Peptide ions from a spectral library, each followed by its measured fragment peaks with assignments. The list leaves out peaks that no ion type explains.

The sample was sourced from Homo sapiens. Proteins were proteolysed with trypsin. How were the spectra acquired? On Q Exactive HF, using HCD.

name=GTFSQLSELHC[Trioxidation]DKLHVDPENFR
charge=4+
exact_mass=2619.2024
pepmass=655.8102
| mz | I | annotation |
| ----- | ----- | ----- |
| 120.081 | 84 | F immonium |
| 131.082 | 14 | a2 |
| 159.077 | 13 | b2 |
| 175.120 | 8 | y1 |
| 216.098 | 20 | internal SQ |
| 288.135 | 13 | b3-H2O |
| 329.183 | 4 | internal SQL |
| 331.668 | 4 | y5++ |
| 436.233 | 4 | y3 |
| 507.244 | 15 | y8++ |
| 553.257 | 8 | y13+++ |
| 563.788 | 4 | y9++ |
| 590.945 | 4 | y14+++ |
| 627.837 | 13 | y10++ |
| 662.328 | 100 | y5 |
| 662.972 | 20 | y16+++ |
| 685.349 | 10 | y11++ |
| 700.664 | 20 | y17+++ |
| 760.844 | 28 | y12++ |
| 772.362 | 20 | y19+++ |
| 777.353 | 30 | y6 |
| 821.384 | 4 | y20+++ |
| 821.717 | 11 | y20+++ M+1 |
| 829.379 | 18 | y13++ |
| 876.418 | 20 | y7 |
| 993.962 | 20 | y16++ |
| 1013.482 | 17 | y8 |
| 1050.489 | 4 | y17++ |
How sure: probable